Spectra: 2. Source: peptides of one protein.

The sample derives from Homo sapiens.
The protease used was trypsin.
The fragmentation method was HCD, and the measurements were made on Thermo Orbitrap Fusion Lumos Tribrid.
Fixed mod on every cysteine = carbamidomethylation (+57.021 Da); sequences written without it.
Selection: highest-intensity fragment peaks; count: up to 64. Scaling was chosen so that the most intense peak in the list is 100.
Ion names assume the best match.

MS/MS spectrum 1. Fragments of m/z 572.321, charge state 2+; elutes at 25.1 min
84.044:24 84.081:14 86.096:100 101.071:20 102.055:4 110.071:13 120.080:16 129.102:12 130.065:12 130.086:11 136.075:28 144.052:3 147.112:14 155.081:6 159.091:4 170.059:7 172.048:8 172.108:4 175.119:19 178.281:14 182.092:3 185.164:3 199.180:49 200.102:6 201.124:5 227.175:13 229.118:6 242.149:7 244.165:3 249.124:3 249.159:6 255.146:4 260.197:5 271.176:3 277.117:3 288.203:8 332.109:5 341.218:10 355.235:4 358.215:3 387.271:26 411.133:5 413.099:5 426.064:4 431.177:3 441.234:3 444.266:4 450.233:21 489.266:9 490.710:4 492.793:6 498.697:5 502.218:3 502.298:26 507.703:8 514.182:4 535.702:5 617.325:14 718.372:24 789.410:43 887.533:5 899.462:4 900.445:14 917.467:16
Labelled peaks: 175.119 y1 +R; 288.203 y2 +L; 387.271 y3 +V; 502.298 y4 +D; 617.325 y5 +D; 718.372 y6 +T; 789.410 y7 +A; 917.467 y8 +Q; 227.175 b2 +LL; 355.235 b3 +Q; 271.176 y2-NH3; 899.462 y8-H2O; 900.445 y8-NH3; 450.233 y8-H2O++; 199.180 a2; 172.108 int(QA-CO); 200.102 int(QA); 242.149 int(LQ); 332.109 int(TDD); 431.177 int(TDDV); 84.044 immonium Q-NH3; 86.096 immonium L/I; 101.071 immonium Q
Possible peptides:
#1 LLQATDDVLR [confident]

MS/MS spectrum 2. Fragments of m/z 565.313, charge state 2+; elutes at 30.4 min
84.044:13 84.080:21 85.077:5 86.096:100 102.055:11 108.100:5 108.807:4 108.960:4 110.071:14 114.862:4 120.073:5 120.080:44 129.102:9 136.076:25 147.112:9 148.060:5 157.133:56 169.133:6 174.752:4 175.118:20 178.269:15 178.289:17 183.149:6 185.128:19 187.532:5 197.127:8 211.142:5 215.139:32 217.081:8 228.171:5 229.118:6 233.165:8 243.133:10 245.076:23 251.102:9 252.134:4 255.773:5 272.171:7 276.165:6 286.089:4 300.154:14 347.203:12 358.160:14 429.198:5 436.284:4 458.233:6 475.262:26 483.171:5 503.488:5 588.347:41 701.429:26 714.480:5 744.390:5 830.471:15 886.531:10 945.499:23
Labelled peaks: 175.118 y1 +R; 276.165 y2 +T; 347.203 y3 +A; 475.262 y4 +Q; 588.347 y5 +L; 701.429 y6 +L; 830.471 y7 +E; 945.499 y8 +D; 185.128 b2 +AL; 300.154 b3 +D; 429.198 b4 +E; 458.233 y4-NH3; 157.133 a2; 215.139 int(EL-CO); 217.081 int(DE-CO); 229.118 int(LD); 243.133 int(EL); 245.076 int(DE); 358.160 int(LDE); 84.044 immonium E-H2O; 86.096 immonium L/I; 102.055 immonium E
Possible peptides:
#1 ALDELLQATR [confident]

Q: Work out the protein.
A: Pentraxin-related protein PTX3 (PTX3, P26022).

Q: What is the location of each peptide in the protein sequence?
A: LLQATDDVLR (73-82), ALDELLQATR (116-125).

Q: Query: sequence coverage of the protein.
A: The peptides cover 20 of the 381 residues, i.e. 5%.